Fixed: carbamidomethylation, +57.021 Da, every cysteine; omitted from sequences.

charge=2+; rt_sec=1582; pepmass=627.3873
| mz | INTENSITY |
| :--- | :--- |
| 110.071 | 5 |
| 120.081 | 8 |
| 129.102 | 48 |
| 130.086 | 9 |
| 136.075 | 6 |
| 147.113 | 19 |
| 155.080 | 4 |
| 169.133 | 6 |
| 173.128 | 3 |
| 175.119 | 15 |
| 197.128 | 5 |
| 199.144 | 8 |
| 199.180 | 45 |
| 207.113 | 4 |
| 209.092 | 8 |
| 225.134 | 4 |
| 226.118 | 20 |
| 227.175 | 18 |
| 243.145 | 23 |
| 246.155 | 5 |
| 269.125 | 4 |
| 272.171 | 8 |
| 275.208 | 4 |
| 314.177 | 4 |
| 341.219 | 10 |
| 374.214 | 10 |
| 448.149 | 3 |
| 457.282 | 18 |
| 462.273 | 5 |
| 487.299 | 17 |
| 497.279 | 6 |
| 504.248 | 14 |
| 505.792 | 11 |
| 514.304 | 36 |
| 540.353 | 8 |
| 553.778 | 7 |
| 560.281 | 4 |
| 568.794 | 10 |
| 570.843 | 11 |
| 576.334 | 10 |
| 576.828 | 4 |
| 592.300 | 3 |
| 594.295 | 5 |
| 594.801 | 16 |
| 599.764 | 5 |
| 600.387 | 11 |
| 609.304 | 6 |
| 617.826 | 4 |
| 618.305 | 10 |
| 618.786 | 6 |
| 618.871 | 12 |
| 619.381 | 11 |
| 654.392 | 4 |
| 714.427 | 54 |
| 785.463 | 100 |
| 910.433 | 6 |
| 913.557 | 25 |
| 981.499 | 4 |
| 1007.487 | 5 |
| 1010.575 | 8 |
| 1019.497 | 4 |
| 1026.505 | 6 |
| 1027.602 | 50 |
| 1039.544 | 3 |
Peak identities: 175.12: y1; 199.18: a2; 227.18: b2; 243.15: internal NK; 246.16: y2; 341.22: b3; 374.21: y3; 457.28: y8(2+); 487.30: y4; 505.79: y9-17(2+); 514.30: y9(2+); 540.35: b5; 570.84: y10(2+); 600.39: y5; 618.87: precursor-17(2+); 654.39: b6; 714.43: y6; 785.46: y7; 913.56: y8; 1010.58: y9-17; 1027.60: y9
Proposed peptide: LINKANLIQAR (prob. 99%)
Elemental formula: C55H100N18O15
Monoisotopic mass: 1252.7616 Da
Precursor mass error: -1.2 ppm
Explained intensity: 60%

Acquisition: Acquired with HCD fragmentation. Source: synthetic peptides.